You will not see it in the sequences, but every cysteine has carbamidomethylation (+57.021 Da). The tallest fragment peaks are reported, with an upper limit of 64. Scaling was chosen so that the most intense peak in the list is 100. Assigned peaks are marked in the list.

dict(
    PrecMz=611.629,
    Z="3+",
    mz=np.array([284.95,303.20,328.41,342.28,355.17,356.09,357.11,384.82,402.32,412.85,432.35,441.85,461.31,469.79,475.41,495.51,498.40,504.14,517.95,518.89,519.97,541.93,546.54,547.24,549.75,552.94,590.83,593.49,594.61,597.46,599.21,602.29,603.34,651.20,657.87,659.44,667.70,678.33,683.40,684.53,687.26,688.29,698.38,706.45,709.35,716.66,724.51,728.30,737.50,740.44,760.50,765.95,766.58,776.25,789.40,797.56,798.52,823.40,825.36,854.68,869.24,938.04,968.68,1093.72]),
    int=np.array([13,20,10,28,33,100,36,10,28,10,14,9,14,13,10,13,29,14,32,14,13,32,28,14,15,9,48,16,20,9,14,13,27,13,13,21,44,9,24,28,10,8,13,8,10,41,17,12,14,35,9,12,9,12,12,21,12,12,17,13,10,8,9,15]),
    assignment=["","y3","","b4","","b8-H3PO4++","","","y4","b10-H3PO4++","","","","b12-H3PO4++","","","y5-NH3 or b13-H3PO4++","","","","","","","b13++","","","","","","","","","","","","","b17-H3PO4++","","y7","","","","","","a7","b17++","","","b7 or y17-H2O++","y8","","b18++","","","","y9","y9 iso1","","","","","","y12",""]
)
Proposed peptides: {"AGGRLS[+79.9663]DAGGGGGGPALVAGR": 0.99}
Modifications: phosphorylation on S6
Calculated monoisotopic mass: 1831.8690 Da
Matched intensity: 39%
Neutral mass: 1831.865 Da
Order taken from the database: A1-R4, L5-G9, P15-L17, A19-R21

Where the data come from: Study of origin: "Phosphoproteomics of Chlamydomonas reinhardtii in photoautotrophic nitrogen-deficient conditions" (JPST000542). Recorded for this sample: organism: Chlamydomonas reinhardtii; material: cells; genotype: wild type; medium: photoautotrophic, nitrogen-deficient, air with 5% CO2. Cleavage enzyme: trypsin. These spectra were measured on LTQ Orbitrap. Low-resolution MS/MS; allow 0.5 m/z on fragment masses.